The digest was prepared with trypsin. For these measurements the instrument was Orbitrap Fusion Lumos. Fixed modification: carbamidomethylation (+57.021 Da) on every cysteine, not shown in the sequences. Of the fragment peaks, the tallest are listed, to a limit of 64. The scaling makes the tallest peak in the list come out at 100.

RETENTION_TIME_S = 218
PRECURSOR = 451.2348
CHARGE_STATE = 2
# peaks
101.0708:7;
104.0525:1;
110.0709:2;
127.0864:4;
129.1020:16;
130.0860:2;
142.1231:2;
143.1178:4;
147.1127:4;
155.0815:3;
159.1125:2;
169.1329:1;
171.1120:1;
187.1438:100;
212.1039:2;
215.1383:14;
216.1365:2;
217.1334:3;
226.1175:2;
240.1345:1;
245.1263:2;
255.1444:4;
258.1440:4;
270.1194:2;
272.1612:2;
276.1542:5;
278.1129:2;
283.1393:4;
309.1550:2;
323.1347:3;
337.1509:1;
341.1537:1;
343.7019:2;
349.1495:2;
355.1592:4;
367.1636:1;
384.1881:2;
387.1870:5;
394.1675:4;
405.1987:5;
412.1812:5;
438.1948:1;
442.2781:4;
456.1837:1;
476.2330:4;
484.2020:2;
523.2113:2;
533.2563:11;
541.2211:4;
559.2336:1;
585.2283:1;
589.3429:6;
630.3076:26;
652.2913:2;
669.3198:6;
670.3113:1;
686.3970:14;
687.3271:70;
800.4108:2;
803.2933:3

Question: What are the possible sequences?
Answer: TLGPGAEEK - 99%

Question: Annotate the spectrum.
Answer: 127.09 -> internal GP-CO | 129.10 -> y1-H2O | 130.09 -> y1-NH3 | 143.12 -> internal LG-CO | 147.11 -> y1 | 155.08 -> internal GP | 171.11 -> internal LG | 187.14 -> a2 | 212.10 -> internal GPG | 215.14 -> b2 | 226.12 -> internal PGA | 258.14 -> y2-H2O | 272.16 -> b3 | 276.15 -> y2 | 283.14 -> internal GPGA | 355.16 -> internal PGAE | 387.19 -> y3-H2O | 405.20 -> y3 | 476.23 -> y4 | 484.20 -> internal PGAEE | 533.26 -> y5 | 630.31 -> y6 | 669.32 -> y7-H2O | 670.31 -> y7-NH3 | 687.33 -> y7 | 800.41 -> y8